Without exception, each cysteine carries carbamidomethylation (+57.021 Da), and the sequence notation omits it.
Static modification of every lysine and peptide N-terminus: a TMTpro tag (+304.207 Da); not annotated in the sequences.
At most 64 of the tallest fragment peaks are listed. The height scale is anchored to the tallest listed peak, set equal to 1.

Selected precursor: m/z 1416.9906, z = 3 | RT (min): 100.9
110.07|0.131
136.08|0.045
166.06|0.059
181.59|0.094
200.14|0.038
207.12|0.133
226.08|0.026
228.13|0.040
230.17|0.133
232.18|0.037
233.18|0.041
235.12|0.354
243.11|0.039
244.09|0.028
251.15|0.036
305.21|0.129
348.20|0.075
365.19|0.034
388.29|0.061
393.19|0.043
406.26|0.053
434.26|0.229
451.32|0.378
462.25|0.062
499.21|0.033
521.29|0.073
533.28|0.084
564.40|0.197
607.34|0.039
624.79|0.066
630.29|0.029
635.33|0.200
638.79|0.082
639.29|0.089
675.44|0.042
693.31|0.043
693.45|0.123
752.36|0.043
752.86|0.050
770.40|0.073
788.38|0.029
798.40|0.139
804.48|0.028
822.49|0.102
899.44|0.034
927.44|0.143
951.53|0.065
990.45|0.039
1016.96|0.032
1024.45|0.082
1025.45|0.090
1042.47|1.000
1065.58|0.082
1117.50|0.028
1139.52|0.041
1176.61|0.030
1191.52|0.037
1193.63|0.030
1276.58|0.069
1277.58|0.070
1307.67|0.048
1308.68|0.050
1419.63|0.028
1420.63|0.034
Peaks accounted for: immonium H 110.07, immonium Y 136.08, internal-LN-CO 200.14, internal-PH-CO 207.12, internal-NE-H2O 226.08, internal-LN 228.13, internal-PH 235.12, internal-NQ 243.11, internal-NE 244.09, internal-HL 251.15, tag ion 305.21, internal-PHL 348.20, internal-HLN 365.19, a1 406.26, b1 434.26, y1 451.32, internal-PHLN 462.25, b2 521.29, internal-PHLNA 533.28, y2 564.40, a3 607.34, b3 635.33, b8++ 638.79, b8++ iso1 639.29, y3-H2O 675.44, internal-PHLNAC 693.31, y3 693.45, b10++ 752.36, b10++ iso1 752.86, a4 770.40, b4 798.40, y4-H2O 804.48, y4 822.49, a5 899.44, b5 927.44, y5 951.53, b15-NH3++ 1016.96, b6-H2O 1024.45, b6-H2O iso1 1025.45, b6 1042.47, y6 1065.58, b7 1139.52, y7-NH3 1176.61, y7 1193.63, b8 1276.58, b8 iso1 1277.58, y8 1307.67, y8 iso1 1308.68
Rank 1: ESNYEDPHLNACLSDS[+79.9663]NIDGVNINQNEEELK [55%] or ESNYEDPHLNACLS[+79.9663]DSNIDGVNINQNEEELK [40%]
Too few site-determining ions to place the modification firmly.

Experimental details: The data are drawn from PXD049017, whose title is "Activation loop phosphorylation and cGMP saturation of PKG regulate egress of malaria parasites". Taxon: Plasmodium falciparum 3D7. The study examines how stimulation loop phosphorylation (T695) and cGMP binding regulate the Plasmodium falciparum cGMP-dependent protein kinase PKG during egress. Schizonts from a PKG-GFP control line and rapamycin-treated T695A and T695E mutant lines were synchronised with compound 2, released for 15 minutes, and profiled by TMTpro 18-plex phosphoproteomics. All conditions are mixed in each run. Experimental condition: strain: 3D7; material: schizonts; treatment: compound 2 for 2 h then washout for 15 min; extract: phosphopeptides (SMOAC TiO2 and Fe-NTA), high pH reversed-phase fraction; tmt mix: PKG-GFP control, pkg T695A and pkg T695E lines (rapamycin treated), 3 biological x 2 technical replicates; fraction: 4. The enzyme used for digestion was trypsin. Tandem mass spectra were obtained on Orbitrap Eclipse by means of HCD fragmentation.